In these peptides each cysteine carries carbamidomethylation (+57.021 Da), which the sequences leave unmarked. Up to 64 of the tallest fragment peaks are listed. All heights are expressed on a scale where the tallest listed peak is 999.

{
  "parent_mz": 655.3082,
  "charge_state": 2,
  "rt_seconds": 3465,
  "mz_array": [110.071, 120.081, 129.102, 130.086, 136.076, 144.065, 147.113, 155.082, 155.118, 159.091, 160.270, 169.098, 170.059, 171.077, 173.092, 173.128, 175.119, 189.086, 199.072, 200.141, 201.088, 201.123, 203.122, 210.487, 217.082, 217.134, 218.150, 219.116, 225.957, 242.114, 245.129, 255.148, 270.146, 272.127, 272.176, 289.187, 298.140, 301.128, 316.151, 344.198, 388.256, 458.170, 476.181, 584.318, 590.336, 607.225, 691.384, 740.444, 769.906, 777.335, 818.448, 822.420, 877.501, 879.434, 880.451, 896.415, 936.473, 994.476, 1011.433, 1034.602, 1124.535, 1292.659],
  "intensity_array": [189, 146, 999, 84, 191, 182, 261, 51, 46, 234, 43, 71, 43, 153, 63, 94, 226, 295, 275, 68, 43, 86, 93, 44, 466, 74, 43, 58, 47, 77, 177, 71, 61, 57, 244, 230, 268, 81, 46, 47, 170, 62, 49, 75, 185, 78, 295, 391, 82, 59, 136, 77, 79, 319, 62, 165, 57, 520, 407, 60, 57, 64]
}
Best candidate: DTVDGMTAMVAAK 99%
Chemical formula: C53H92N14O20S2 | Calculated monoisotopic mass: 1308.6054 Da | Explained intensity: 50% | Bond coverage: 10 of 12 | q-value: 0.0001 | Neutral mass: 1308.602 Da | Order not fixed by the main ion series: D1-T2, A8-M9
Annotated peaks: y(1)-H2O 129.102, y(10) 994.476, b(2) 217.082, y(9) 879.434, a(2) 189.086, y(7) 691.384, b(2)-H2O 199.072, b(3)-H2O 298.140, y(1) 147.113, y(3) 289.187, y(6) 590.336, y(4) 388.256, y(2)-NH3 201.123, y(1)-NH3 130.086, y(8) 822.420, y(2)-H2O 200.141, int. VDG 272.127, b(3) 316.151, y(2) 218.150

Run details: Sample: Solanum lycopersicum. The sample: strain: Micro-Tom; material: stamens from 10 mm floral buds. Digestion: trypsin. The instrument was Q Exactive.